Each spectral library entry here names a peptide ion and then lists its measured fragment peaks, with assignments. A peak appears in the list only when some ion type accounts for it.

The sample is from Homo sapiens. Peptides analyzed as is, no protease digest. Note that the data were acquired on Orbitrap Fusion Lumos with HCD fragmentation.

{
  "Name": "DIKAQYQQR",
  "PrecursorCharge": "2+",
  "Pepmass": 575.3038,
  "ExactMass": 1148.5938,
  "peakList": {"175.119": [64, "y1"], "201.123": [260, "a2"], "229.119": [36, "b2"], "242.186": [26, "internal IK"], "303.178": [28, "y2"], "410.239": [51, "b4-H2O"], "428.251": [100, "b4"], "431.236": [62, "y3"], "452.735": [58, "y7-NH3++"], "461.249": [645, "y7++"], "517.792": [252, "y8++"], "556.308": [26, "b5"], "566.793": [108, "p-NH3++"], "594.300": [202, "y4"], "705.327": [36, "y5-NH3"], "722.359": [381, "y5"], "776.365": [52, "y6-NH3"], "793.396": [999, "y6"], "921.491": [291, "y7"]}
}
Certainty: almost certain, 99%

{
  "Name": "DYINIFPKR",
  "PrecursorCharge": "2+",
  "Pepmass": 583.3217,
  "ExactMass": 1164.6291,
  "peakList": {"120.081": [151, "immonium F"], "136.076": [283, "immonium Y"], "175.119": [178, "y1"], "200.139": [79, "internal IN-CO"], "228.134": [169, "internal IN"], "251.102": [613, "a2"], "279.097": [499, "b2"], "387.735": [50, "y6++"], "392.182": [114, "b3"], "400.266": [251, "y3"], "444.276": [163, "y7++"], "506.227": [78, "b4"], "547.335": [555, "y4"], "619.308": [44, "b5"], "660.420": [287, "y5"], "757.435": [171, "y6-NH3"], "774.462": [999, "y6"], "887.546": [307, "y7"]}
}
Certainty: almost certain, 99%